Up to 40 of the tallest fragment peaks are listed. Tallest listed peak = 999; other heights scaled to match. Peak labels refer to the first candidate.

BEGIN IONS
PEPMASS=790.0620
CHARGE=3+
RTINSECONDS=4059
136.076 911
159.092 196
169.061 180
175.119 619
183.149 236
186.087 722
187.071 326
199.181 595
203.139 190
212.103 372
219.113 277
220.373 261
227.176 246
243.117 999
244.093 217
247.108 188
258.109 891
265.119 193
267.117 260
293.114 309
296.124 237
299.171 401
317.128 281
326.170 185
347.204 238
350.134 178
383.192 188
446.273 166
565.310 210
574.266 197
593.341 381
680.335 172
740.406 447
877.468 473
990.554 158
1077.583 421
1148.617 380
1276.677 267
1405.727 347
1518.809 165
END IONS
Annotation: y1 175.119, y3 347.204, y4 446.273, y5 593.341, y6 740.406, y7 877.468, y8 990.554, y9 1077.583, y10 1148.617, y11 1276.677, y12 1405.727, y13 1518.809, b3 258.109, internal GE-18 169.061, internal GQ 186.087, internal GE 187.071, internal LL-28 199.181, internal LL 227.176, internal EY-28 265.119, internal EY 293.114, internal GQL 299.171, internal MGQ 317.128, internal GEY 350.134, imm(Y) 136.076
Ranked matches:
1. AGEYMGQLLEQASLHFFVTAR: secure
Error: -1.7 ppm | Bond coverage: 13 of 20 | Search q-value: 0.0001 | From protein: Coagulation factor XIII A chain (F13A1, F6UZI2) | Organism: Equus caballus | Residues whose order the peaks leave open: A1-E3, Y4-L8, T19-A20

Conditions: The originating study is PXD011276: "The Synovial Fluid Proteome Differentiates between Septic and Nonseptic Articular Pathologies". Sample source (organism): Equus caballus. Sample conditions: material: synovial fluid; health: healthy; collection: post mortem, abattoir; extract: ProteoMiner low-abundance protein enrichment, on-bead tryptic digest. Peptides were produced with trypsin as the protease. Mass spectrometer: Q Exactive.